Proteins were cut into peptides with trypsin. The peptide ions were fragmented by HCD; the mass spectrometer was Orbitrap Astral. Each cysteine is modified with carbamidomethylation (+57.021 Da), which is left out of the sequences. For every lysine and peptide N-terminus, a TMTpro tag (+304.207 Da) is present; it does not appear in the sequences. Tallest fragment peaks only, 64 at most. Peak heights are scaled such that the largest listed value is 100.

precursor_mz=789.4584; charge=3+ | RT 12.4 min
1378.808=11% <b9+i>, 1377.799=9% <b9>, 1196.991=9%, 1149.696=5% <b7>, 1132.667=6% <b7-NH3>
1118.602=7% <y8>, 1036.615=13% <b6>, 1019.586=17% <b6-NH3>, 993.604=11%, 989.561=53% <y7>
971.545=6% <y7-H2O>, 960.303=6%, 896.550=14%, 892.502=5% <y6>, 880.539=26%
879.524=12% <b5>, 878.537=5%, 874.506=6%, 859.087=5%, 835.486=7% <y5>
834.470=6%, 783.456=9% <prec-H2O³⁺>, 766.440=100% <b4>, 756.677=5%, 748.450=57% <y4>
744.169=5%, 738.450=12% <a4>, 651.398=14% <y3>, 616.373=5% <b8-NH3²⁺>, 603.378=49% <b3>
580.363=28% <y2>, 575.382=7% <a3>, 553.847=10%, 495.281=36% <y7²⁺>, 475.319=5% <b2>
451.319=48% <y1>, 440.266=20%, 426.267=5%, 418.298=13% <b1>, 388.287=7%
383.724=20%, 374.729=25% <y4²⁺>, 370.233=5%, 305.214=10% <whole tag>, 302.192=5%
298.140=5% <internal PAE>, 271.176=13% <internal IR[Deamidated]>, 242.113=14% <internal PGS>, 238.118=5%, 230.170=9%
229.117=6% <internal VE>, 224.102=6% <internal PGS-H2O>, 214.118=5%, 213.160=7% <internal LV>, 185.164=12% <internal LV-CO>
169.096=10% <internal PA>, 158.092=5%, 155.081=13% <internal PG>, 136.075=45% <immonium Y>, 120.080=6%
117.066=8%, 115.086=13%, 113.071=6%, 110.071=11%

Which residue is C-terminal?
K (lysine).

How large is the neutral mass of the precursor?
The value is 2365.353 Da, the product of (m/z − 1.00728) and 3.

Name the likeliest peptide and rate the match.
LGQYIR[Deamidated]LVEPGSPAEK
Estimated probability: 90%
Close rivals: none

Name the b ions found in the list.
b1, b2, b3, b4, b5, b6, b7 and b9.